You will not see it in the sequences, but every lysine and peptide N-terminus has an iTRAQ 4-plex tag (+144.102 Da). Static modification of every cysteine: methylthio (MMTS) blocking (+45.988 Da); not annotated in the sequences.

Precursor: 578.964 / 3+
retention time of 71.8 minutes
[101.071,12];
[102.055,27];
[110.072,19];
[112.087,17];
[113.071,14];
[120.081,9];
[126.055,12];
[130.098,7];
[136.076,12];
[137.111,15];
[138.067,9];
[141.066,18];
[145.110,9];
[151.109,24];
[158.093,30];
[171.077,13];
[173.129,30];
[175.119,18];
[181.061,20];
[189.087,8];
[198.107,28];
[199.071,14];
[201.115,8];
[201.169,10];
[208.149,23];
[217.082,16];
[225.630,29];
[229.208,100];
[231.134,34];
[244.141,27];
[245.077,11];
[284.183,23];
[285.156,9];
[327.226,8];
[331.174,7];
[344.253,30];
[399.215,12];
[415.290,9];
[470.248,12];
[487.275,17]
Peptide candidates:
  RADQLADESLESTR [60%]
  something unlisted [40%]
Observed mass: 1733.870 Da
Explained peaks:
- y1, 175.119
- b1²⁺, 151.109
- b3, 487.275
- b3²⁺, 244.141
- y1-NH3, 158.093
- b3-NH3, 470.248
- a2, 344.253
- imm(Q), 101.071
- imm(E), 102.055
- imm(R-NH3), 112.087
- cleaved tag, 145.110

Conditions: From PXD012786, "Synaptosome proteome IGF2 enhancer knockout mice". The specimen is from Mus musculus. Conditions of this sample: strain: 129S1 background; material: striatal synaptosomes; itraq channels: wild type and Igf2 enhancer knockout striatum pools. Protease for the digest: trypsin. Instrument = Q Exactive.